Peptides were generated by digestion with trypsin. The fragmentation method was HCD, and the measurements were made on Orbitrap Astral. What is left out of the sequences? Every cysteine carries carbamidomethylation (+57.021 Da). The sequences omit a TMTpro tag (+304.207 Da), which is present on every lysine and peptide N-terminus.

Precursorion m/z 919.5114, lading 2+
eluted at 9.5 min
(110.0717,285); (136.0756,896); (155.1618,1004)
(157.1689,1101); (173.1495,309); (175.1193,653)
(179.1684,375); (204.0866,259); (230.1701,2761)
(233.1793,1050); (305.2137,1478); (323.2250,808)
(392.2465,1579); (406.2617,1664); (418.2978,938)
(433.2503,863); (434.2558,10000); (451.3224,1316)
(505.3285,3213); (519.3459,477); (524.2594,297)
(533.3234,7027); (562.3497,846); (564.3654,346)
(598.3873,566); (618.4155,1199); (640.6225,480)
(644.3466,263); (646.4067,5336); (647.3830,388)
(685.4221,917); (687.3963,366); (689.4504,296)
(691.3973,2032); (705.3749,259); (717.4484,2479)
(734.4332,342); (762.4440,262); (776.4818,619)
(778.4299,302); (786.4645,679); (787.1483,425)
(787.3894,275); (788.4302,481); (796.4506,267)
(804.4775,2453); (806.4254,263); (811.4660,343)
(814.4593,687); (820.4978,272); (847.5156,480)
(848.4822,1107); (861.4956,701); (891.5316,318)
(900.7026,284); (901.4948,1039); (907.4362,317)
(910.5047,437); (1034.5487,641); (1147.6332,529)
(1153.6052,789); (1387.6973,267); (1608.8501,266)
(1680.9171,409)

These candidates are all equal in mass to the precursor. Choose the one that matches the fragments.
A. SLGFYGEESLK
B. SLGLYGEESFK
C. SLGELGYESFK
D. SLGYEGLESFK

C = SLGELGYESFK. Ion types: b and y; matched: 5 for A, 9 for B, 14 for C and 9 for D.

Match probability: 99%
Peak annotations: 451.3224: y1 +K, 598.3873: y2 +F, 685.4221: y3 +S, 814.4593: y4 +E, 1034.5487: y6 +GY, 1147.6332: y7 +L, 392.2465: b1 +S, 505.3285: b2 +L, 562.3497: b3 +G, 691.3973: b4 +E, 804.4775: b5 +L, 861.4956: b6 +G, 1153.6052: b8 +YE, 1387.6973: b10 +SF, 796.4506: y4-H2O, 786.4645: b5-H2O, 776.4818: a5, 910.5047: prec-H2O^2, 136.0756: Imm-Y, 305.2137: cleaved tag